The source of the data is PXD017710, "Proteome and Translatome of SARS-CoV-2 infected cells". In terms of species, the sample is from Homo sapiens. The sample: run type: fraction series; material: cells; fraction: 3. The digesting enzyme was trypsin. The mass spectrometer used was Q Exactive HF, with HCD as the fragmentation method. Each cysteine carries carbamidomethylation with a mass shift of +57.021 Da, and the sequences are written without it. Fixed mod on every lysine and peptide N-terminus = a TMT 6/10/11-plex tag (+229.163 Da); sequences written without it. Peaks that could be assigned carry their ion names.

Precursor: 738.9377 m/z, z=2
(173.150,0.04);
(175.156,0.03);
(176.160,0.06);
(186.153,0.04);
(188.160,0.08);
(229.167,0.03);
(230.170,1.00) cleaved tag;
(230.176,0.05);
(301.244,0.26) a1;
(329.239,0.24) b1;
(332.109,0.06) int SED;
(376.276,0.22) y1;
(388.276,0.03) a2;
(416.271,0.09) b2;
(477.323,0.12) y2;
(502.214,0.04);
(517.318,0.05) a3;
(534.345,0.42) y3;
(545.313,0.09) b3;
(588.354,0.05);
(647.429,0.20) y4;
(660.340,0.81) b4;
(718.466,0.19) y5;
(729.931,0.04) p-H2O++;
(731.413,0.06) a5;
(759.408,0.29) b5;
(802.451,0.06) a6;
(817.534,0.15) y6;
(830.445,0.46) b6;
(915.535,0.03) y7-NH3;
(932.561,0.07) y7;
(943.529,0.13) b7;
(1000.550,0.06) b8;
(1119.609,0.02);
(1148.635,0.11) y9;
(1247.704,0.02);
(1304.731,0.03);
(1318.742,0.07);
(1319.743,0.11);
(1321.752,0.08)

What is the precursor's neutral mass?
Multiplying (m/z − 1.00728) by 2 gives a neutral mass of 1475.861 Da.

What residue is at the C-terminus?
Lysine, written K.

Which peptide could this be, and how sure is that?
1. VSEDVAIGTK: 99%